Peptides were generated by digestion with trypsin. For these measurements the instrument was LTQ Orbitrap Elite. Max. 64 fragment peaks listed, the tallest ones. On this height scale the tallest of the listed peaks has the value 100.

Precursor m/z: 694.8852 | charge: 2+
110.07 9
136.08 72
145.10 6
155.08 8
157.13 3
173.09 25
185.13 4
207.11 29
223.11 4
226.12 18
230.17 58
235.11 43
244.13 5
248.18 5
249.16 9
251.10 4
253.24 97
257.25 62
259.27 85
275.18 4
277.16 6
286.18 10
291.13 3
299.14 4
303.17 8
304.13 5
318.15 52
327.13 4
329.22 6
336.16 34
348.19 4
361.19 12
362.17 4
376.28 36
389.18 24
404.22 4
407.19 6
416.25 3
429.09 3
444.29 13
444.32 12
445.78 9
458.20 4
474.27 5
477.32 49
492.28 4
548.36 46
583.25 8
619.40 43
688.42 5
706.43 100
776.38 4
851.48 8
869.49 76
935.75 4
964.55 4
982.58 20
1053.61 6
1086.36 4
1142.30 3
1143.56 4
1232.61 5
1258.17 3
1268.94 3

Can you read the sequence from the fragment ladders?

The neutral mass is 1387.756 Da for the 2+ precursor at m/z 694.8852.

y series | from C-terminus | start H2O + H+ (19.018):
y1 376.28: +357.26 = K(+229.16)
y2 477.32: +101.04 = T
y3 548.36: +71.04 = A
y4 619.40: +71.04 = A
y5 706.43: +87.03 = S
y6 869.49: +163.06 = Y
y7 982.58: +113.09 = L/I
y8 1053.61: +71.03 = A
How far from the last y ion to MH+? 335.15 = a gap that this step does not resolve

b series, reading in from the N-terminus, initial value a proton (1.007):
b2 235.11: +234.10 = a gap that may be A + Y, or F + S, or H + P (this step gives no order)
b3 336.16: +101.05 = T
b4 407.19: +71.03 = A

These singly charged ions give only part of the sequence: [234.10 Da]TALYSAATK[TMT6plex]. I and L are not distinguished.

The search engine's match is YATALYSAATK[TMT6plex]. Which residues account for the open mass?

234.10 Da is YA, whose residues add up to 234.100.
The peptide's calculated mass is 1387.755 Da.

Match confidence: very strong
Matched peaks:
mz,ion
136.08,immonium Y
145.10,internal AT-CO
155.08,internal AT-H2O
157.13,internal AL-CO
173.09,internal AT
185.13,internal AL
207.11,a2
223.11,internal YS-CO
226.12,internal ATA-H2O
230.17,tag ion
235.11,b2
244.13,internal ATA
249.16,internal LY-CO
251.10,internal YS
277.16,internal LY
286.18,internal TAL
318.15,b3-H2O
336.16,b3
348.19,internal ALY
376.28,y1
389.18,b4-H2O
407.19,b4
477.32,y2
548.36,y3
619.40,y4
688.42,y5-H2O
706.43,y5
851.48,y6-H2O
869.49,y6
982.58,y7
1053.61,y8